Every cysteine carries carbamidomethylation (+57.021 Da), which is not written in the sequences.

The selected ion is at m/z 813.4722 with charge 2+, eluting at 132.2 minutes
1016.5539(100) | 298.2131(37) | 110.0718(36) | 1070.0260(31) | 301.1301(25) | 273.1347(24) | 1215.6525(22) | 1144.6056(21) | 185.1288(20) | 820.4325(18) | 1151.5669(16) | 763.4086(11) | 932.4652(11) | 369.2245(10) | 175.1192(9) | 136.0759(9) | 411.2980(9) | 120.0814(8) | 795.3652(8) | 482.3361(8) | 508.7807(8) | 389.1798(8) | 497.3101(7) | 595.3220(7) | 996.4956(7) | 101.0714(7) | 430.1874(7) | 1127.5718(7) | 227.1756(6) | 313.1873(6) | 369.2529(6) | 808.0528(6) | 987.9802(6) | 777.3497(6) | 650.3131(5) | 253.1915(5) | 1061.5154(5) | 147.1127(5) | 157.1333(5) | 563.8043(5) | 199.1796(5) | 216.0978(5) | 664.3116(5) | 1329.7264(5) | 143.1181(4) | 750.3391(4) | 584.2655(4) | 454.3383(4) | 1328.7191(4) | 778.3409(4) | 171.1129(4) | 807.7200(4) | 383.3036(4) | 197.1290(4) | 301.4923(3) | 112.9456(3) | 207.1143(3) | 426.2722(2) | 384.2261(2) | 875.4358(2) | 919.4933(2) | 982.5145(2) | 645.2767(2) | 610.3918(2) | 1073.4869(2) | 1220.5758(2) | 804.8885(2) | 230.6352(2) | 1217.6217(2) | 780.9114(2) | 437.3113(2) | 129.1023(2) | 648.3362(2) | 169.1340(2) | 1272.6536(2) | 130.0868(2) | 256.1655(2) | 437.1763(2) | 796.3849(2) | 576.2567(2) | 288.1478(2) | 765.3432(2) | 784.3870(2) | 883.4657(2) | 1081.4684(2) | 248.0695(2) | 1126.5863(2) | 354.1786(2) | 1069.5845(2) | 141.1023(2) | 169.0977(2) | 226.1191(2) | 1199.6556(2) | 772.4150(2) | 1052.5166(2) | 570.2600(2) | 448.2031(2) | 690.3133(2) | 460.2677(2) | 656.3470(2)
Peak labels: y1 +R = 175.1192, y3 +PP = 369.2245, y5 +PE = 595.3220, y7 +PA = 763.4086, y8 +G = 820.4325, y9 +V = 919.4933, y10 +P = 1016.5539, y10 2+ = 508.7807, y11 +Q = 1144.6056, y12 +A = 1215.6525, y13 +L = 1328.7191, b2 +AL = 185.1288, b3 +L = 298.2131, b4 +L = 411.2980, b5 +A = 482.3361, b6 +Q = 610.3918, y11-NH3 = 1127.5718, y11-H2O 2+ = 563.8043, a2 = 157.1333, a4 = 383.3036, a5 = 454.3383, int. PA-CO = 141.1023, int. PA = 169.0977, int. PV-CO = 169.1340, int. PV = 197.1290, int. LL-CO = 199.1796, int. QP = 226.1191, int. LL = 227.1756, int. LAQ = 313.1873, int. LLAQ = 426.2722, imm. Q = 101.0714, y13 iso1 = 1329.7264
Candidates: {"ALLLAQPVGPAPEPPR": "99%"}
Modified residues: none
Molecular formula: C75H124N20O20
Protein's organism: Gallus gallus
Observed mass: 1624.930 Da
Residues the ladder does not order: A1-L2, P10-A11, P12-E13

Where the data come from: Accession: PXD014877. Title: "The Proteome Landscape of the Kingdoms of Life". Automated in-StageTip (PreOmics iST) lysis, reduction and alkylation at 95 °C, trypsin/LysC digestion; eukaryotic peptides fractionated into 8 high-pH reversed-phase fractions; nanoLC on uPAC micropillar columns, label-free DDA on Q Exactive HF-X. Experimental condition: organism: Gallus gallus; fraction: high-pH fraction 7. The enzyme used for digestion was trypsin. Fragmentation was done with HCD.